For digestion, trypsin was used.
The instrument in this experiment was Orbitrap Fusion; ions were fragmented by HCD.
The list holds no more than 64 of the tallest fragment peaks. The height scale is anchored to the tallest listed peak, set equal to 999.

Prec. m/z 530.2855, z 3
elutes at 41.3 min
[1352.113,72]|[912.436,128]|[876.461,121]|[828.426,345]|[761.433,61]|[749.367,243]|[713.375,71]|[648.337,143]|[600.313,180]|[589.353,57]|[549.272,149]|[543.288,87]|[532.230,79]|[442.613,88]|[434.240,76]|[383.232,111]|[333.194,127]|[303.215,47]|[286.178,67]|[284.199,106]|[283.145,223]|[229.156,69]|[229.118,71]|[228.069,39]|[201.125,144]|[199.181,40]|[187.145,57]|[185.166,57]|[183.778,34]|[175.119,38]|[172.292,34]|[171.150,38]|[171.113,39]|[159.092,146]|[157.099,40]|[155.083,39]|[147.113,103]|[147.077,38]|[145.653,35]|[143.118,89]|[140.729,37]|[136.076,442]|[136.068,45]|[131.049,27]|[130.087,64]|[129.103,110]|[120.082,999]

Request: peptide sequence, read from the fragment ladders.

Given a precursor m/z of 530.2855 and a charge of 3+, the neutral mass equals 1587.835 Da.

Start at 19.018 (water plus a proton) and follow the y series from the C-terminus:
y1 147.113: +128.095 = K
y2 333.194: +186.081 = W
y3 434.240: +101.046 = T
y4 549.272: +115.032 = D
y5 648.337: +99.065 = V
y6 761.433: +113.096 = L/I
y7 876.461: +115.028 = D
Delta (MH+ - last y): 712.38 = a gap, not read here

b ladder, starting at 1.007 for a proton, read from the N-terminus:
b? 543.288: +542.281 = a gap, not read here
b? 600.313: +57.025 = G
b? 828.426: +228.113 = possibly D + L/I, or E + V, or M + P

The complement of y 876.461 lies 113.08 from b 600.313: L/I

That gives {542.281}GLDLVDTWK; these steps do not settle the rest. Leu and Ile weigh the same, so both are written L.

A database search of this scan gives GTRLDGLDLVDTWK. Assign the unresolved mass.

The gap of 542.281 is GTRLD, calculated 542.281.
The peptide's calculated mass is 1587.826 Da.

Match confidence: 0.99
Ion assignments: 129.103: y1-H2O | 130.087: y1-NH3 | 147.113: y1 | 159.092: imm(W) | 333.194: y2 | 434.240: y3 | 543.288: b5 | 549.272: y4 | 600.313: b6 | 648.337: y5 | 761.433: y6 | 828.426: b8 | 876.461: y7